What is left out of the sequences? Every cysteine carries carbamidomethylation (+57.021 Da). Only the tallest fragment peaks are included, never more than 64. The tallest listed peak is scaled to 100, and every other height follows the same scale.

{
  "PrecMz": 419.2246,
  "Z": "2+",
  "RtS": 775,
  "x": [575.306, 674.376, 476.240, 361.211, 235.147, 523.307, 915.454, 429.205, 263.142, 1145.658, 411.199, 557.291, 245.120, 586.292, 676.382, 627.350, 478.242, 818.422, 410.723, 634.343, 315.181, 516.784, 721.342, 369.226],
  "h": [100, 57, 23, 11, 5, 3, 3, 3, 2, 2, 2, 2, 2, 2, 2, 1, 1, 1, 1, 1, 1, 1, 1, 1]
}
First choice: YVVDVDK - 99%
Mods: none; Elemental formula: C38H60N8O13; Theoretical neutral mass: 836.4280 Da; Mass error: +7.9 ppm; Bonds covered: 4 of 6; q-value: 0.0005; Neutral mass: 836.435 Da
Assigned peaks: y3 = 361.21 | y4 = 476.24 | y5 = 575.31 | y6 = 674.38 | b2 = 263.14 | y2-NH3 = 245.12 | y5-H2O = 557.29 | a2 = 235.15

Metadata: The sample is from Phytophthora nicotianae. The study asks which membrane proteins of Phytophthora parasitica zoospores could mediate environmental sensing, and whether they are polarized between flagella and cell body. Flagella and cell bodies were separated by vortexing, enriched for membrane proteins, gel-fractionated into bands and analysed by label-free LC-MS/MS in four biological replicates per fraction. The sample: material: zoospore flagella membrane fraction; time: zoospore stage; medium: V8 liquid medium, then 2% water agar for 7 days, zoospores released in water; extract: membrane-enriched (Mem-PER), SDS-PAGE gel band in-gel tryptic digest. Enzyme: trypsin. Instrument = timsTOF Pro.